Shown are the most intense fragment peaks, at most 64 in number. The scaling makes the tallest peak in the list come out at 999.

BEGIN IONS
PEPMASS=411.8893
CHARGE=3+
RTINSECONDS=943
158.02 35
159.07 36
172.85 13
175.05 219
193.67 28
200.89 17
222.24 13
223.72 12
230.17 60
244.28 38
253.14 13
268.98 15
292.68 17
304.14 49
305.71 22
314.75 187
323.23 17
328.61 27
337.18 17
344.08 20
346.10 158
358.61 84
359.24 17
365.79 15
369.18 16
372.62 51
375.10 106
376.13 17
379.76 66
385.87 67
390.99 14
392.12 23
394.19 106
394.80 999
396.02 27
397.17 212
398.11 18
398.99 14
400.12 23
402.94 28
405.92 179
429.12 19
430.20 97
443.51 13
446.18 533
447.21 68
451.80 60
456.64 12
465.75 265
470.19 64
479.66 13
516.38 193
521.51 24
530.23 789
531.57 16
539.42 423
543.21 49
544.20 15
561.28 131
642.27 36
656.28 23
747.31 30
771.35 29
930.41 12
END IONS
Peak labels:
158.02  y1-NH3
159.07  W immonium
175.05  y1
193.67  b1²⁺
244.28  b2²⁺
304.14  y2
375.10  y3
376.13  y3 isotope
394.80  b4²⁺
405.92  p-H2O³⁺
430.20  b5²⁺
446.18  y4
447.21  y4 isotope
465.75  b6²⁺
470.19  b2-NH3
530.23  b7²⁺
543.21  y5-H2O
544.20  y5-H2O isotope
561.28  y5
656.28  b3-NH3
747.31  y6
771.35  b4-NH3
930.41  b6
Assignment: [TMT6plex]-RTWDAAER (0.99)
Elemental formula: C50[13C]4H85N16[15N]O16 | Theoretical neutral mass: 1232.6465 Da | Precursor error: -0.3 ppm | Bond coverage: 7 of 7 | Precursor neutral mass: 1232.646 Da | Residues the ladder does not order: none

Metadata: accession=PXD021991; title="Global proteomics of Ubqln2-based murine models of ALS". Organisms in this study: Homo sapiens and Mus musculus. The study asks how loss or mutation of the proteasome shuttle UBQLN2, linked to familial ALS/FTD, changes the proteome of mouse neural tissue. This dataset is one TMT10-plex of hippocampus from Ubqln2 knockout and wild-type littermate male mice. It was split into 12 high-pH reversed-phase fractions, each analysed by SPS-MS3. Sample conditions: material: hippocampus; tmt channels: Ubqln2 knockout and wild type littermates mixed; method: TMT10-plex SPS-MS3, Orbitrap Fusion; fraction: 11. Protein digestion was performed with trypsin. The technique used to fragment the peptides was CID. The fragment scans are low resolution (about ±0.5 m/z).